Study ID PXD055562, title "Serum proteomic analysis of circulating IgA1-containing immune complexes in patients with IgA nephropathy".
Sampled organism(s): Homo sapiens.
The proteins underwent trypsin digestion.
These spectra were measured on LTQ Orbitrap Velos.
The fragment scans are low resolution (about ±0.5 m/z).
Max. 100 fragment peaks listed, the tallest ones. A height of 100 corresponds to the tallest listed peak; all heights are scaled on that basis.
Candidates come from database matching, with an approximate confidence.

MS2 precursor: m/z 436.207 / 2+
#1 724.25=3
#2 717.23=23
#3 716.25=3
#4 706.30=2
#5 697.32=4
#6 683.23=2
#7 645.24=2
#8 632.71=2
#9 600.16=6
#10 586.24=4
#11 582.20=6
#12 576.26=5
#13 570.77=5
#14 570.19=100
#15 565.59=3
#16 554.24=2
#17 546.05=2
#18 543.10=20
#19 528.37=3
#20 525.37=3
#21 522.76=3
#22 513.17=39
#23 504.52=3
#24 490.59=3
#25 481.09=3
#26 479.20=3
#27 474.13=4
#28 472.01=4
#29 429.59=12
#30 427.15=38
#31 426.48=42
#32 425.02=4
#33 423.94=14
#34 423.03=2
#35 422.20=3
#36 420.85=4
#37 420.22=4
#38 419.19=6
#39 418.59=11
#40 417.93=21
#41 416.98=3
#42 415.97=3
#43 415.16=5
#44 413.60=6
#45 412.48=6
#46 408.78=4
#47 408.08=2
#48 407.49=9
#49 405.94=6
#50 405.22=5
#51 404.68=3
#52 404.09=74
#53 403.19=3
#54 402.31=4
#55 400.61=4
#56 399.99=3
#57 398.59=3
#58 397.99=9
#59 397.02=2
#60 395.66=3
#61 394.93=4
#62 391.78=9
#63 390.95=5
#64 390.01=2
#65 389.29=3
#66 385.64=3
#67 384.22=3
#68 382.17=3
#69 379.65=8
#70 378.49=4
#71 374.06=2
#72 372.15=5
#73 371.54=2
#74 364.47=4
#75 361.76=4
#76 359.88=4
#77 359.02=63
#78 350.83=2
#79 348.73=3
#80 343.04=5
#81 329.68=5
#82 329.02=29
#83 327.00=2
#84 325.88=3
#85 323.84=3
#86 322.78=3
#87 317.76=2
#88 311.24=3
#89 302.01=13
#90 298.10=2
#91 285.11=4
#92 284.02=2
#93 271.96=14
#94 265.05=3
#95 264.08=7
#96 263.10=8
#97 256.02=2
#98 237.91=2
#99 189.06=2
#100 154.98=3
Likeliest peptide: M[+15.9949]NPPSGPR
ID confidence: good
Alternative assignments: none
Modifications: oxidation on M1; Chemical formula: C35H58N12O12S; Theoretical neutral mass: 870.4018 Da; Explained intensity: 26%; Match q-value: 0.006; Taxon: Homo sapiens
Ion assignments:
271.96  y2
329.02  y3
359.02  b3
359.88  b3 iso1
427.15  prec-H2O++
513.17  y5
543.10  b5
600.16  b6
706.30  y7-H2O
724.25  y7